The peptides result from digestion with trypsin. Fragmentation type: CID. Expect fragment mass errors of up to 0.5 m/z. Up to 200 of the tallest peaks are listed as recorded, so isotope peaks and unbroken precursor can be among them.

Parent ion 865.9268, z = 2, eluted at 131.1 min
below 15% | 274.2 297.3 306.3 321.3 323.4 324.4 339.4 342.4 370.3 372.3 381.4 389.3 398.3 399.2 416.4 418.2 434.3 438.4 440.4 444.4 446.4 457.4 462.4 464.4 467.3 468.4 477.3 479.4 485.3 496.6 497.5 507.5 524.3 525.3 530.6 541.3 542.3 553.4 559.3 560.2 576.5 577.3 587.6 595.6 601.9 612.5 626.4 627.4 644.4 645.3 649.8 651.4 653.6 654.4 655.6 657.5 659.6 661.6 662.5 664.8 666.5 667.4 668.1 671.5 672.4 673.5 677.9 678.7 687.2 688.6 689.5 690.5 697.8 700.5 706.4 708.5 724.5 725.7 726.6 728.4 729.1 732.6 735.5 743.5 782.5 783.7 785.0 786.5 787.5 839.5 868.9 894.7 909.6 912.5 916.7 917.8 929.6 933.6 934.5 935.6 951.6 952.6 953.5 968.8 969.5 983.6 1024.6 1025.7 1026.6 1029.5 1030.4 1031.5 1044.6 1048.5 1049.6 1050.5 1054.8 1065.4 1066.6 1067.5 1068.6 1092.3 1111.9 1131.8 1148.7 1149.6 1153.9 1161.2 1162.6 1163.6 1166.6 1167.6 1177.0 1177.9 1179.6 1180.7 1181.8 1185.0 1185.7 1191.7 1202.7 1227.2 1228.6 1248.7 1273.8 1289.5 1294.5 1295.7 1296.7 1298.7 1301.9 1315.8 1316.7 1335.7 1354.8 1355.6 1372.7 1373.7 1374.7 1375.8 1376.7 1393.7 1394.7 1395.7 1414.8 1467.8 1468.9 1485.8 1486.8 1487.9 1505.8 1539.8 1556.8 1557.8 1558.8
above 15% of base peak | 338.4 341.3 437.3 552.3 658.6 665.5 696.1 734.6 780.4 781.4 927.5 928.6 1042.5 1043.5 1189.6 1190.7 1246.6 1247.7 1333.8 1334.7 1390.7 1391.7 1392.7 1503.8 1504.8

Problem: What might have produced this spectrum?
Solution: NILGSGFDFDLDVYR (confident, 99%)

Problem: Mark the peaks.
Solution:
341.3  b3
398.3  b4
437.3  y3
438.4  y3 13C
457.4  a5
467.3  b5-H2O
485.3  b5
524.3  b6-H2O
542.3  b6
552.3  y4
553.4  y4 13C
665.5  y5
666.5  y5 13C
671.5  b7-H2O
672.4  b7-NH3
673.5  b7-NH3 13C
689.5  b7
690.5  b7 13C
696.1  y12++
743.5  y13-H2O++
780.4  y6
781.4  y6 13C
786.5  b8-H2O
927.5  y7
928.6  y7 13C
933.6  b9-H2O
934.5  b9-NH3
935.6  b9-NH3 13C
951.6  b9
1024.6  y8-H2O
1042.5  y8
1043.5  y8 13C
1048.5  b10-H2O
1066.6  b10
1162.6  b11-NH3
1163.6  b11-NH3 13C
1179.6  b11
1180.7  b11 13C
1189.6  y9
1190.7  y9 13C
1228.6  y10-H2O
1246.6  y10
1247.7  y10 13C
1294.5  b12
1295.7  b12 13C
1333.8  y11
1334.7  y11 13C
1372.7  y12-H2O
1373.7  y12-H2O 13C
1376.7  b13-NH3
1390.7  y12
1391.7  y12 13C
1485.8  y13-H2O
1503.8  y13
1504.8  y13 13C
1556.8  b14
1557.8  b14 13C

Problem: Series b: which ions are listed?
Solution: b3, b4, b5, b6, b7, b9, b10, b11, b12 and b14.

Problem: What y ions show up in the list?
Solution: y3, y4, y5, y6, y7, y8, y9, y10, y11, y12 and y13.

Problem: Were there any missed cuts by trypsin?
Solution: It has none.